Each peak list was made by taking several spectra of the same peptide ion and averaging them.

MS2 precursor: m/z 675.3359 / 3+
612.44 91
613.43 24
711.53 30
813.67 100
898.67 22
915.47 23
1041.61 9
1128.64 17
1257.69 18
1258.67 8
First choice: VEGLPDGVESTNDVPPDKR (90%)
Mods: none
Matched intensity: 93%
Bond coverage: 7 of 18
Assigned peaks: 612.44 = y5 | 613.43 = y5 isotope | 711.53 = y6 | 813.67 = y15²⁺ | 898.67 = y17²⁺ | 1041.61 = y9 | 1128.64 = y10 | 1257.69 = y11 | 1258.67 = y11 isotope

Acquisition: The sample under study is from Zea mays. The fragmentation method was HCD. The fragment scans are low resolution (about ±0.5 m/z).